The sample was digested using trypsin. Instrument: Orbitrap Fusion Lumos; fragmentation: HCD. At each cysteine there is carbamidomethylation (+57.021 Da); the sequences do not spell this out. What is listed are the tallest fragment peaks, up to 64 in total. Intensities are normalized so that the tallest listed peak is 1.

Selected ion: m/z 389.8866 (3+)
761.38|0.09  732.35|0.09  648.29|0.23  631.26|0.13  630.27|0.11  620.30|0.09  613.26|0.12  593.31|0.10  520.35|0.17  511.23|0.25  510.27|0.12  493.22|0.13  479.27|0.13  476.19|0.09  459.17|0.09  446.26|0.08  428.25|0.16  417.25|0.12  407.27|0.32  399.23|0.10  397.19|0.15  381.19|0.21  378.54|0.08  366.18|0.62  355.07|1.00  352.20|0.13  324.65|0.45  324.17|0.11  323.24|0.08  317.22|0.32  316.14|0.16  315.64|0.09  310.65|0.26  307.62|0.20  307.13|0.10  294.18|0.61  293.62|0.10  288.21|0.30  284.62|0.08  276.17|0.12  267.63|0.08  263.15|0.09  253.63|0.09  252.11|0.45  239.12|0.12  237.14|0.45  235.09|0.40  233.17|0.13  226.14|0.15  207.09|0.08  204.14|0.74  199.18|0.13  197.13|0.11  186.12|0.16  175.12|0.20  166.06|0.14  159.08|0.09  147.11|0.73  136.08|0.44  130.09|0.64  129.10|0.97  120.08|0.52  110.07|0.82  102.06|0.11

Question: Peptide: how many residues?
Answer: It has 10 residues.

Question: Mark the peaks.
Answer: 110.07 imm H; 120.08 imm F; 129.10 y1-H2O; 130.09 y1-NH3; 147.11 y1; 159.08 int(SA); 204.14 y3^2; 235.09 b2-NH3; 239.12 int(TH); 252.11 b2; 276.17 y2-H2O; 294.18 y2; 315.64 b6-H2O^2; 316.14 b6-NH3^2; 324.65 b6^2; 352.20 int(THL); 381.19 b7^2; 397.19 int(HSAT); 407.27 y3; 493.22 b5-H2O; 511.23 b5; 520.35 y4; 630.27 b6-H2O; 631.26 b6-NH3; 648.29 b6; 761.38 b7

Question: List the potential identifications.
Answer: NHSATHLLFK
Probability correct: 90%

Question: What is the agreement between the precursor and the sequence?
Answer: The error is +15.7 ppm relative to the theoretical m/z of 389.8805.